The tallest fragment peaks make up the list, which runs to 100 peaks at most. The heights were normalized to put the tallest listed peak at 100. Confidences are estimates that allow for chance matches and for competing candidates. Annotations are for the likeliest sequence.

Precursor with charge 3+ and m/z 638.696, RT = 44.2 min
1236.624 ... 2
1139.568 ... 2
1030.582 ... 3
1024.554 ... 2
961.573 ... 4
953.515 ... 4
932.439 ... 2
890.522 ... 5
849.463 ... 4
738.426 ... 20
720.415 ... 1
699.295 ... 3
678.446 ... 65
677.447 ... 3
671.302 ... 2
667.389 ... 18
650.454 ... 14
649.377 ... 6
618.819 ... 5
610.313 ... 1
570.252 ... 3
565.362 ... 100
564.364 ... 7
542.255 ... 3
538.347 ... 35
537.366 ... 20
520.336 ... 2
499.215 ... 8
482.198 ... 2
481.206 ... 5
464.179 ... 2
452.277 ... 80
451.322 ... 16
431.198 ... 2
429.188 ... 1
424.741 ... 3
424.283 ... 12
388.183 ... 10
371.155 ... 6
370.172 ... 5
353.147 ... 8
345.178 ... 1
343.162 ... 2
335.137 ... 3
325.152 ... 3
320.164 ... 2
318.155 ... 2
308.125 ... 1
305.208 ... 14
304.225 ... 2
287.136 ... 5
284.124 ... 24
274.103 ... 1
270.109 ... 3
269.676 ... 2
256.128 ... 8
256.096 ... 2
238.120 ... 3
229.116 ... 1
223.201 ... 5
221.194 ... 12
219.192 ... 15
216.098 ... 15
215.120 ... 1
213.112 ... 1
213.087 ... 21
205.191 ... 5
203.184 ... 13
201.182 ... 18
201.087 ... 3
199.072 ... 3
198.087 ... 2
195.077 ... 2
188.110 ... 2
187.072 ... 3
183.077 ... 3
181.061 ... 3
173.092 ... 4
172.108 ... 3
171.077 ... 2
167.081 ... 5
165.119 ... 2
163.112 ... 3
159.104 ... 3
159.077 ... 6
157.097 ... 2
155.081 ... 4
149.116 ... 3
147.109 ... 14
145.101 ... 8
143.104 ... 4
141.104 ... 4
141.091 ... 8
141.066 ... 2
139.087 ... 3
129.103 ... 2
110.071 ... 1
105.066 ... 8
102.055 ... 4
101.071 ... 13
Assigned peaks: 451.322 y1, 538.347 y2, 269.676 y2²⁺, 667.389 y3, 738.426 y4, 953.515 y6, 1024.554 y7, 1139.568 y8, 1236.624 y9, 618.819 y9²⁺, 452.277 b1, 565.362 b2, 678.446 b3, 890.522 b5, 520.336 y2-H2O, 649.377 y3-H2O, 720.415 y4-H2O, 849.463 y5-NH3, 424.741 y5-H2O²⁺, 610.313 y9-NH3²⁺, 1030.582 b7-H2O, 424.283 a1, 537.366 a2, 650.454 a3, 141.066 internal-AS-H2O, 159.077 internal-AS, 173.092 internal-AE-CO, 183.077 internal-AE-H2O, 187.072 internal-N(deam)A, 198.087 internal-SQ-H2O, 201.087 internal-AE, 213.087 internal-PN(deam), 216.098 internal-SQ, 274.103 internal-N(deam)AS, 284.124 internal-PN(deam)A, 287.136 internal-ASQ, 371.155 internal-PN(deam)AS, 499.215 internal-PN(deam)ASQ, 570.252 internal-PN(deam)ASQA, 101.071 imm. Q, 102.055 imm. E, 305.208 whole tag
Call: (itraq8)-FLIPN(deam)ASQAESK(itraq8)
Confidence: 0.98
Modifications: an iTRAQ 8-plex tag on the N-terminus, deamidation on N5 and an iTRAQ 8-plex tag on K12
Chemical formula: C72[13C]14H140N20[15N]2O26
Theoretical neutral mass: 1913.0720 Da
Matched intensity: 69%

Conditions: Source species: Capra hircus. Digest: trypsin. Spectra from Q Exactive HF.